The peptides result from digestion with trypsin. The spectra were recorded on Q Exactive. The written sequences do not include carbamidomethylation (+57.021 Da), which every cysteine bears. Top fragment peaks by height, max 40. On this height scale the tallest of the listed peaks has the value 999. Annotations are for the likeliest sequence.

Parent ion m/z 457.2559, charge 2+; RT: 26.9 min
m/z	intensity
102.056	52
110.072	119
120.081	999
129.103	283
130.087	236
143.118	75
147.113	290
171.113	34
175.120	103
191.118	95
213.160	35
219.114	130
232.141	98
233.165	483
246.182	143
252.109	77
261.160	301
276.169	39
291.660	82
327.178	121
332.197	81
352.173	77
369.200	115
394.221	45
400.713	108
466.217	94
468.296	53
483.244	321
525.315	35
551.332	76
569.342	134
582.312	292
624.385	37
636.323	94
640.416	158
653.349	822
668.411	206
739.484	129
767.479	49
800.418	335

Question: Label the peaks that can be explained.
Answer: Imm-F at 120.08, y6 at 653.35, a2 at 233.17, y7 at 800.42, y4 at 483.24, b2 at 261.16, y5 at 582.31, int. FA at 219.11, y6^2 at 327.18, Imm-H at 110.07, y3 at 369.20, y7^2 at 400.71, y1 at 175.12, y2 at 232.14, int. FA-28 at 191.12, y4-17 at 466.22, y6-17 at 636.32, y5^2 at 291.66, b3 at 332.20, int. NH at 252.11, y3-17 at 352.17, int. AV-28 at 143.12, int. AV at 171.11

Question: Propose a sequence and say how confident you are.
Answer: IFAVNHGR (very high)

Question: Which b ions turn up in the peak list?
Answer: b2 and b3.

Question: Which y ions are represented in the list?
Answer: y1, y2, y3, y4, y5, y6 and y7.

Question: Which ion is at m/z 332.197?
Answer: The signal at m/z 332.197 corresponds to b3, namely the first 3 residues (IFA), charge 1+.